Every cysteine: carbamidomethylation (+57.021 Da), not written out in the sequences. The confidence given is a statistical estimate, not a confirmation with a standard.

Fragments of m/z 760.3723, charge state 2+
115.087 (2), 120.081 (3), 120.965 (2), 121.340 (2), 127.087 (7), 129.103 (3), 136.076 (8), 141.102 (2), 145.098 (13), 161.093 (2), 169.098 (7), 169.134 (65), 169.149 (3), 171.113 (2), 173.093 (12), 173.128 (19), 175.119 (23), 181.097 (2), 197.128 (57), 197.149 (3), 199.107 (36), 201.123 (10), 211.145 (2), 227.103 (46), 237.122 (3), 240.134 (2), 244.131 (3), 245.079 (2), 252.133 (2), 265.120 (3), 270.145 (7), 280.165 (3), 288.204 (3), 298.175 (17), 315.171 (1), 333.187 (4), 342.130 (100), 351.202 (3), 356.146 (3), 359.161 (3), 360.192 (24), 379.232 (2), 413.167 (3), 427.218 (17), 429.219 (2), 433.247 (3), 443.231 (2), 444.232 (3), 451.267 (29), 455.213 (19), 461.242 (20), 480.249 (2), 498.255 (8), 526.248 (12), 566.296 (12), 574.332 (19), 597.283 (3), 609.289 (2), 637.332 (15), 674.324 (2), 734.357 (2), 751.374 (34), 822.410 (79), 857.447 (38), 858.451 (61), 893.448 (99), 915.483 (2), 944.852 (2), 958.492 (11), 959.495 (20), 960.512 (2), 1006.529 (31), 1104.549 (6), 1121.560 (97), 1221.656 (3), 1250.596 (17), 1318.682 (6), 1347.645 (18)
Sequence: ATPEDLAANADYIR (prob. 0.99)
Precursor mass error: -0.9 ppm
Explained intensity: 60%
Bonds covered: 12 of 13
Measured neutral mass: 1518.730 Da
Cleavage: one end was not made by the enzyme
Residues whose order the peaks leave open: A1-T2
Fragment annotation: 342.13 [internal PED], 893.45 [y8], 1121.56 [y10], 822.41 [y7], 227.10 [internal PE], 199.11 [internal TP], 751.37 [y6], 1006.53 [y9], 451.27 [y3], 175.12 [y1], 455.21 [internal PEDL], 1347.65 [y12], 1250.60 [y11], 637.33 [y5], 145.10 [a2], 173.09 [b2], 526.25 [internal PEDLA], 566.30 [y4], 136.08 [imm. Y], 270.15 [b3], 288.20 [y2], 734.36 [y6-NH3], 609.29 [b6-H2O], 181.10 [internal TP-H2O], 245.08 [internal ED], 674.32 [y12^2], 171.11 [internal TP-CO], 252.13 [b3-H2O]

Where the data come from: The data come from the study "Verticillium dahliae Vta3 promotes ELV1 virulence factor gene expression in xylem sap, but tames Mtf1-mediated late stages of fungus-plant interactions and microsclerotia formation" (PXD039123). Organism: Verticillium dahliae JR2. The study examines how the transcription factor Vta3 of the tomato wilt fungus Verticillium dahliae controls virulence genes and the regulator Mtf1. For proteomics, GFP-Trap pull-downs from the wild type, a free-GFP strain and a Vta3-GFP strain tested whether Mtf1 co-purifies with Vta3. The sample: strain: JR2; material: mycelium; medium: potato dextrose medium; time: 5 days growth; extract: GFP-Trap pull-down eluate. Protein cleavage by trypsin. Acquisition instrument: Q Exactive HF. Where isotope peaks gave a fragment's charge, it was converted to its singly charged m/z.